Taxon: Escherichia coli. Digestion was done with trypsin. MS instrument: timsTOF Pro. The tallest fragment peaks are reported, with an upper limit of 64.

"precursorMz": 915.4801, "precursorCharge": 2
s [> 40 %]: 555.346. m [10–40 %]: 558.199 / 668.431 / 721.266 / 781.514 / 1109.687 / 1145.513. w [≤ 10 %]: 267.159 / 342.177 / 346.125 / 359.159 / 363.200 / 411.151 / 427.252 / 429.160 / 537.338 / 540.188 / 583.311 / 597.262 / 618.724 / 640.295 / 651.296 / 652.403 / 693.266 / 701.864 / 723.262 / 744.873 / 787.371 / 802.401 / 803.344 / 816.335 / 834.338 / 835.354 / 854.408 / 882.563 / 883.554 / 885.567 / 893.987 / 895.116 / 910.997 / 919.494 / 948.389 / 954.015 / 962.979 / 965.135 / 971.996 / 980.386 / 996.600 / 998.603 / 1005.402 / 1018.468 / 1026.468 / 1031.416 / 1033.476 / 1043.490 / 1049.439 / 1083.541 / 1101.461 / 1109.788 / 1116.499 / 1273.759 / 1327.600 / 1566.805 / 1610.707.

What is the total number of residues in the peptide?
Residues: 16.

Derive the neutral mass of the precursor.
Evaluating 2 × (m/z − 1.00728) gives 1828.946 Da.

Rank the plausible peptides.
(pyro)-QTTDEYINTILPPLTK
Confidence in the match: secure

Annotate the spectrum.
555.35 y5; 721.27 b6; 668.43 y6; 558.20 b5; 781.51 y7; 1109.69 y10; 1031.42 b9-H2O; 996.60 y9; 540.19 b5-H2O; 411.15 b4-H2O; 834.34 b7; 693.27 a6; 429.16 b4; 882.56 y8; 948.39 b8; 537.34 y5-H2O; 346.13 int(TDE); 1049.44 b9; 816.34 b7-H2O

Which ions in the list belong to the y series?
y5, y6, y7, y8, y9 and y10.

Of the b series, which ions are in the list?
b4, b5, b6, b7, b8 and b9.